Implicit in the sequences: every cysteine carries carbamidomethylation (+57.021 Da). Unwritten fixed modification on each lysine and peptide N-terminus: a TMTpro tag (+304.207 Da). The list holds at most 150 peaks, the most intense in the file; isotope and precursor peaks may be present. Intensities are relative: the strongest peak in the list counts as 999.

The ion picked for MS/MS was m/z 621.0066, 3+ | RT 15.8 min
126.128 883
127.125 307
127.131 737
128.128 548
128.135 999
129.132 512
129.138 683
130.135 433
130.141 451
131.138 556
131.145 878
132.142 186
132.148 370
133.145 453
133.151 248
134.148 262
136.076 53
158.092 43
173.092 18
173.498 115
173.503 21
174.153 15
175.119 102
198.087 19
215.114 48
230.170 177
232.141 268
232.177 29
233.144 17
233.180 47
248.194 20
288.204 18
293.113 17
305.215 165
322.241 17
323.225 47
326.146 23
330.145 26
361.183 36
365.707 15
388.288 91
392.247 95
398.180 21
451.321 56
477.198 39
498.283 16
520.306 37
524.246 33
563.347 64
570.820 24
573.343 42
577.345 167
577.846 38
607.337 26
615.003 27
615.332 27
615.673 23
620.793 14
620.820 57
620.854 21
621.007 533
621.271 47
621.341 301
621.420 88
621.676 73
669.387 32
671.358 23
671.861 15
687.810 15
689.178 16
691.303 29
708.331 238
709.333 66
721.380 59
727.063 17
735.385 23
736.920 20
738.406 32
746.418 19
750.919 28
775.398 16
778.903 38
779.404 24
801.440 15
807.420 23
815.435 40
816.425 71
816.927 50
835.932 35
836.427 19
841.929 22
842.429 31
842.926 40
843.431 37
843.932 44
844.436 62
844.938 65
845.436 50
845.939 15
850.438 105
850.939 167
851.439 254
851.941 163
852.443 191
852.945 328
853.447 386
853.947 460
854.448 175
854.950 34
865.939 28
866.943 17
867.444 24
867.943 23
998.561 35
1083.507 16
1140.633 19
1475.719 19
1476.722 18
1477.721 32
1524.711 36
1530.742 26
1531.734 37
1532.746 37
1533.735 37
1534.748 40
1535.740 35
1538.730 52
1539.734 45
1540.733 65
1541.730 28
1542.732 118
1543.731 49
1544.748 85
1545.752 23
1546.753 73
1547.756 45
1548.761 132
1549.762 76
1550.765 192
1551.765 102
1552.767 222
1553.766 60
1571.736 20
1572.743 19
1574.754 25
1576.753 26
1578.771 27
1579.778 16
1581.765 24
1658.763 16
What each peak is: 126.128 -> tag reporter; 127.125 -> tag reporter; 127.131 -> tag reporter; 128.128 -> tag reporter; 128.135 -> tag reporter; 129.132 -> tag reporter; 129.138 -> tag reporter; 130.135 -> tag reporter; 130.141 -> tag reporter; 131.138 -> tag reporter; 131.145 -> tag reporter; 132.142 -> tag reporter; 132.148 -> tag reporter; 133.145 -> tag reporter; 133.151 -> tag reporter; 134.148 -> tag reporter; 136.076 -> Y immonium; 158.092 -> y1-NH3; 175.119 -> y1; 215.114 -> y2-NH3; 232.141 -> y2; 233.144 -> y2 M+1; 305.215 -> intact tag; 361.183 -> y3; 392.247 -> b1; 477.198 -> internal PSYE; 520.306 -> b2; 524.246 -> y4; 570.820 -> y7^2+; 577.345 -> b5^2+; 577.846 -> b5^2+ M+1; 607.337 -> b3; 615.003 -> prec-H2O^3+; 615.332 -> prec-H2O^3+ M+1; 621.007 -> prec^3+; 621.341 -> prec^3+ M+1; 621.676 -> prec^3+ M+2; 669.387 -> b7^2+; 671.358 -> y9^2+; 671.861 -> y9^2+ M+1; 691.303 -> y6-NH3; 708.331 -> y6; 709.333 -> y6 M+1; 721.380 -> b4; 735.385 -> y10^2+; 750.919 -> b8^2+; 815.435 -> b9^2+; 1140.633 -> y7
Plausible peptides: {"SQSNKPSYEGR": "99%"}
Intensity explained: 64% | Cleavages seen: 9 of 10 | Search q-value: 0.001 | Protein: Secretogranin-1 (Chgb, O35314) | Organism: Rattus norvegicus | Measured neutral mass: 1859.998 Da

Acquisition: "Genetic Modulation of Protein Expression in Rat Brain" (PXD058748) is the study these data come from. The sample was taken from Rattus norvegicus. Conditions of this sample: material: whole brain. Enzymatic digestion was performed using trypsin. The measurements used Orbitrap Fusion as the mass spectrometer and HCD for fragmentation.